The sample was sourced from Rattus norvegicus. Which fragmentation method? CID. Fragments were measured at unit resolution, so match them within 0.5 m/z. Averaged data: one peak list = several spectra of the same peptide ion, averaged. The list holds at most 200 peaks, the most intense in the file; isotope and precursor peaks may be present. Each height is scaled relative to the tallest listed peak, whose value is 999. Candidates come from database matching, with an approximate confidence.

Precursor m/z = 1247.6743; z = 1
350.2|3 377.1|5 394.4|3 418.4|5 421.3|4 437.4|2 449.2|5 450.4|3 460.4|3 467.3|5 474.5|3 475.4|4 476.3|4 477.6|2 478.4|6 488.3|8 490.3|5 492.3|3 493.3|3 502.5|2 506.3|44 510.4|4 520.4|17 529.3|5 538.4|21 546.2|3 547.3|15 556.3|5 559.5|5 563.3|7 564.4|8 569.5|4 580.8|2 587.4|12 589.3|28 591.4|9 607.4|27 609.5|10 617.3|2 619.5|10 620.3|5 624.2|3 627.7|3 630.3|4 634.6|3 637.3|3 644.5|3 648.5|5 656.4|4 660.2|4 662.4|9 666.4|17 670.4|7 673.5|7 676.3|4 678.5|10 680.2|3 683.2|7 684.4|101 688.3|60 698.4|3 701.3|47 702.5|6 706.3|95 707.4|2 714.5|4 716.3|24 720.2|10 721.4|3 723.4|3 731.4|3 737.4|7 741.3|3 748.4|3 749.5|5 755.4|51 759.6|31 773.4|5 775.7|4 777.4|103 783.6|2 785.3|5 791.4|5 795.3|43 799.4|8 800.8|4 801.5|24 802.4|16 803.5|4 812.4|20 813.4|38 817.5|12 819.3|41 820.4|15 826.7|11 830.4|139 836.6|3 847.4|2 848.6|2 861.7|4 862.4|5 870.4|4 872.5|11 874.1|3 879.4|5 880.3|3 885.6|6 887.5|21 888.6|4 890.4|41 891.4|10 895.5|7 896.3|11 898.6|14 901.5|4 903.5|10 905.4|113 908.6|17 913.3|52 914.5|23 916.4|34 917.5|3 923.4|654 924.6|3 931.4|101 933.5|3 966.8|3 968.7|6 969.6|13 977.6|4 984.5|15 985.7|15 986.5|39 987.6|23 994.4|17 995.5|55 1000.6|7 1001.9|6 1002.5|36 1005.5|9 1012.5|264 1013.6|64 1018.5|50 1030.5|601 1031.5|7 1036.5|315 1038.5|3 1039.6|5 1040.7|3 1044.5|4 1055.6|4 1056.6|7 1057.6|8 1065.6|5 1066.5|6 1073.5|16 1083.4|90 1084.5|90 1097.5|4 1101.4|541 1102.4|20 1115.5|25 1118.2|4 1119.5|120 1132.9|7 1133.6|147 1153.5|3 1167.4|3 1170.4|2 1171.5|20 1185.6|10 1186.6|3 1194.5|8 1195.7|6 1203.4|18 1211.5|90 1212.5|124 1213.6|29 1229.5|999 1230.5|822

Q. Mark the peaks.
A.
684.4  y6
755.4  y7 +A
923.4  y9 +PA
1036.5  y10 +L
1133.6  y11 +P
830.4  b8
931.4  b9 +T
1030.5  b10 +V
1101.4  b11 +A
905.4  y9-H2O
812.4  b8-H2O
1012.5  b10-H2O
1083.4  b11-H2O
1084.5  b11-NH3
1229.5  p-H2O
924.6  y9 isotope
1013.6  b10-H2O isotope
1031.5  b10 isotope
1102.4  b11 isotope

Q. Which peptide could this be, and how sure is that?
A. NPLPAAHETVAK (almost certain, 99%)

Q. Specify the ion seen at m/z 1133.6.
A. The peak at m/z 1133.6 is assigned to y11, which represents the last 11 residues (PLPAAHETVAK), charge 1+.

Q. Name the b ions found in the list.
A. b8, b9, b10 and b11.